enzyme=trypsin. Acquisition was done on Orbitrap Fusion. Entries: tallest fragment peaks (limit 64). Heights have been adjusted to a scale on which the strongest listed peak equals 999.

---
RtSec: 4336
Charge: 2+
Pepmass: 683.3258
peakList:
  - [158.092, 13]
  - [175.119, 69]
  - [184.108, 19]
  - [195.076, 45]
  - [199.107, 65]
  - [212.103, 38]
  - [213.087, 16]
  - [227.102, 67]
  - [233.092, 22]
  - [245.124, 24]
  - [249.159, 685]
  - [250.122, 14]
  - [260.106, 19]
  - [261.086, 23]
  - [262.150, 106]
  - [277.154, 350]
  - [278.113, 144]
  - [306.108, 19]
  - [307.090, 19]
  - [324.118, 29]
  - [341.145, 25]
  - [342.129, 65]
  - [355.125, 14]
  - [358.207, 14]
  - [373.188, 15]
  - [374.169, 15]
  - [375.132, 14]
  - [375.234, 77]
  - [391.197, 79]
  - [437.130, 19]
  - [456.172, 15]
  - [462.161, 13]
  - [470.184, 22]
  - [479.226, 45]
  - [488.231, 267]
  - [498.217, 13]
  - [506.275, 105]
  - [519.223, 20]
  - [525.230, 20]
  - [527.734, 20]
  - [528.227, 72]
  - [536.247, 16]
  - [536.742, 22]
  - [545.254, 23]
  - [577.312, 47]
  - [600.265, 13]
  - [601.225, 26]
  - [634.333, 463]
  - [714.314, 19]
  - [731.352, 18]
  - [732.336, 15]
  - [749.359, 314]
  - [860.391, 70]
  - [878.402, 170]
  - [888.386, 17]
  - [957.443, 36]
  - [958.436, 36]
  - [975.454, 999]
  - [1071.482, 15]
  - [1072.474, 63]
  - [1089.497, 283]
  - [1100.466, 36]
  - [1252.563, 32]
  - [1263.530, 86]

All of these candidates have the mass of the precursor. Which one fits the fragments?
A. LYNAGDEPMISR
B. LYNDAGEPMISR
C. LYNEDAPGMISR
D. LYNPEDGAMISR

Chosen: D (LYNPEDGAMISR).

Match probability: 99%
Interpreted peaks:
mz,ion
975.454,y9
249.159,a2
634.333,y6
277.154,b2
749.359,y7
1089.497,y10
488.231,y9^2+
878.402,y8
278.113,internal-YN
262.150,y2
506.275,y4
391.197,b3
375.234,y3
175.119,y1
227.102,internal-PE
199.107,internal-PE-28
342.129,internal-PED
1072.474,y10-17
577.312,y5
479.226,y9-18^2+
212.103,internal-NP
958.436,y9-17
957.443,y9-18
1252.563,y11
324.118,internal-PED-18
601.225,internal-PEDGAM
341.145,internal-NPE
245.124,y2-17
545.254,y10^2+
536.742,y10-17^2+
470.184,internal-PEDGA
714.314,b6-18
184.108,internal-NP-28
260.106,internal-GAM
731.352,y7-18
536.247,y10-18^2+
456.172,internal-NPED
373.188,b3-18
1071.482,y10-18
732.336,y7-17
374.169,b3-17
358.207,y3-17
375.132,internal-DGAM
600.265,b5-17
158.092,y1-17